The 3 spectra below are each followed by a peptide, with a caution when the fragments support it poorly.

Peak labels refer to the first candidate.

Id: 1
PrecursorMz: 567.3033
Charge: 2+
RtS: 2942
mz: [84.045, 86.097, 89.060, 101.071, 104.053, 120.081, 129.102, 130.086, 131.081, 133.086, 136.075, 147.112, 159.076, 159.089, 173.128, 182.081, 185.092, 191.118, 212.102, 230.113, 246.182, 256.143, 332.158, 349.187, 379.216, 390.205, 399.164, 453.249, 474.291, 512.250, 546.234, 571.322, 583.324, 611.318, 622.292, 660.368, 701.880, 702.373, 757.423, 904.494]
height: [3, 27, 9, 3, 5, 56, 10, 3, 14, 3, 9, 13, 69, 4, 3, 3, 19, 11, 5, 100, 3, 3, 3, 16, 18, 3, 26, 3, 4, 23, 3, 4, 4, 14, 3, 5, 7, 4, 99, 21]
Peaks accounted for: 86.097 L/I immonium; 120.081 F immonium; 129.102 y1-H2O; 130.086 y1-NH3; 131.081 a2; 147.112 y1; 159.076 b2; 159.089 W immonium; 212.102 b3-H2O; 230.113 b3; 246.182 y2; 379.216 y6^2+; 399.164 internal PWD; 474.291 y4; 512.250 internal PWDL; 546.234 internal FPWD; 611.318 internal PWDLV; 660.368 y5; 757.423 y6; 904.494 y7
Peptide matches: {"TGAFPWDLVK": "50%", "TGAFPWDIVK": "50%"}
Observed mass: 1132.592 Da

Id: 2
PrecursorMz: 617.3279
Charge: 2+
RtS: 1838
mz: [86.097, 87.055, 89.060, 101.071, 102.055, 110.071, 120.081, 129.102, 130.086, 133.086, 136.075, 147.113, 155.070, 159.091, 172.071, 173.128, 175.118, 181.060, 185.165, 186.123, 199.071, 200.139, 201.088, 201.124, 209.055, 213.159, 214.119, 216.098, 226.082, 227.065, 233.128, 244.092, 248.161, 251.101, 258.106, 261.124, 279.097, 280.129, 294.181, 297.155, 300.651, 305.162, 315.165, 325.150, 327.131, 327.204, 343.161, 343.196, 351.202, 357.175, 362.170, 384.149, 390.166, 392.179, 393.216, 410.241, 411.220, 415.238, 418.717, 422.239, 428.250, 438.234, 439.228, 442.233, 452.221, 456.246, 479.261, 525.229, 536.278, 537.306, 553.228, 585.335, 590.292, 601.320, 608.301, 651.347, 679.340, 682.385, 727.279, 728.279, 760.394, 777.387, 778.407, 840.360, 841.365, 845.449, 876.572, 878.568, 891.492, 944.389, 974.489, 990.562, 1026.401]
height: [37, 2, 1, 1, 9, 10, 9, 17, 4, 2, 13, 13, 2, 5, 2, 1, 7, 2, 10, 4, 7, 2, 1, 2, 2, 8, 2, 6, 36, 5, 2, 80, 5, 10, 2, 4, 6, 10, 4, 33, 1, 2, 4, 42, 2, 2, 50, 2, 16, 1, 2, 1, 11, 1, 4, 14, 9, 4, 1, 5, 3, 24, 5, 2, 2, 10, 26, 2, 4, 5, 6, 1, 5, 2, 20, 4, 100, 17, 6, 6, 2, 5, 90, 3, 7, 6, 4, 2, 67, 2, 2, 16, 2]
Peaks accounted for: 86.097 L/I immonium; 87.055 N immonium; 102.055 a1; 120.081 F immonium; 129.102 y1-H2O; 130.086 y1-NH3; 147.113 y1; 185.165 internal VL-CO; 186.123 internal NV-CO; 201.088 internal AE; 213.159 internal VL; 214.119 internal NV; 216.098 a2; 226.082 b2-H2O; 227.065 b2-NH3; 244.092 b2; 258.106 internal AEG; 294.181 y2; 315.165 a3; 325.150 b3-H2O; 327.204 internal NVL; 343.161 b3; 351.202 y3; 357.175 internal VAEG; 422.239 y4; 428.250 a4; 438.234 b4-H2O; 456.246 b4; 479.261 y5; 537.306 b5-H2O; 590.292 y6-H2O; 608.301 y6; 679.340 y7; 760.394 y8-H2O; 778.407 y8; 891.492 y9; 990.562 y10
Peptide matches: {"ENVLVAEGAGFK": "99%"}
Matched intensity: 73% | Observed mass: 1232.641 Da

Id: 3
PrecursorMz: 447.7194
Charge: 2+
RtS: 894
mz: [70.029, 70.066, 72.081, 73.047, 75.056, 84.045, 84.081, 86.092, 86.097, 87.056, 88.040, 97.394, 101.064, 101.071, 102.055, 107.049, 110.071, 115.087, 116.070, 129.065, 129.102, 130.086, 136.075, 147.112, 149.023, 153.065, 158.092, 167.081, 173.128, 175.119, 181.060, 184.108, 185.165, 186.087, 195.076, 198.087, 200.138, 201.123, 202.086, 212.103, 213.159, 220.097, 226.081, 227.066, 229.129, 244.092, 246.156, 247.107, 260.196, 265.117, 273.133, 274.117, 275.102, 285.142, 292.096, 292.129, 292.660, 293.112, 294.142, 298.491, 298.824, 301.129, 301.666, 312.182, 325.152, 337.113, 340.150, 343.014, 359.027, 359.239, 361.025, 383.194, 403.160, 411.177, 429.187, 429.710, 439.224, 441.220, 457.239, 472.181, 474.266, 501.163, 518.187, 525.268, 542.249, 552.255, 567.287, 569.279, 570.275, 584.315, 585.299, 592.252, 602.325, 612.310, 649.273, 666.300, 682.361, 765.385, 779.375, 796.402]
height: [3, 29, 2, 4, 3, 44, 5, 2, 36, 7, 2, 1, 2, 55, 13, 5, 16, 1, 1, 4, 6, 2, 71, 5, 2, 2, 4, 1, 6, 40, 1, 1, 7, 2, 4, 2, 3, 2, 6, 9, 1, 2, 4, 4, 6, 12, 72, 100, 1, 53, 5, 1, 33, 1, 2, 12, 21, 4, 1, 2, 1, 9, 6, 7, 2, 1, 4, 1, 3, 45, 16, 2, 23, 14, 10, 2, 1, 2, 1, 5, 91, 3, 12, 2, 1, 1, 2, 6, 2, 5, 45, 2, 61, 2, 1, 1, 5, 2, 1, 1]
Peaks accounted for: 84.045 E-H2O immonium; 86.097 L/I immonium; 88.040 D immonium; 101.071 Q immonium; 102.055 a1; 136.075 Y immonium; 158.092 y1-NH3; 175.119 y1; 229.129 y2-NH3; 244.092 internal QD; 246.156 y2; 265.117 a2; 275.102 b2-H2O; 292.129 internal YQ; 292.660 y5-H2O^2+; 293.112 b2; 301.666 y5^2+; 359.239 y3; 383.194 y6^2+; 403.160 b3-H2O; 457.239 y4-NH3; 474.266 y4; 518.187 b4-H2O; 584.315 y5-H2O; 585.299 y5-NH3; 602.325 y5; 765.385 y6
Peptide matches: {"EYQDIAR": "99%"}
Matched intensity: 67% | Observed mass: 893.424 Da
Looks chimeric with: HYQYGQNPNIQEHR (4+, m/z 446.71): 301.129 b2; 429.187 b3; 441.220 y3; 569.279 y4; 592.252 b4; 649.273 b5; 682.361 y5; 796.402 y6

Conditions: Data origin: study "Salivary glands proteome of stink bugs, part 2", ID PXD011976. This one is from Nezara viridula. Salivary gland proteomes of two phytophagous stink bugs, the invasive brown marmorated stink bug and the native southern green stink bug, were characterised by LC-MS/MS to compare salivary protein functions relevant to plant-insect interactions. This part of the dataset holds the southern green stink bug sample. Salivary glands from four mature females dissected, crushed and sonicated in extraction buffer; reduced, alkylated, cleaned up with a 2D Clean-Up Kit, digested in solution with trypsin; LC-MS/MS on Q Exactive Plus, positive ion mode. Experimental condition: material: salivary glands; sex and stage: mature female; extract: soluble protein extract, trypsin digest. The peptides come from proteins digested with trypsin. Note that the instrument was Q Exactive Plus.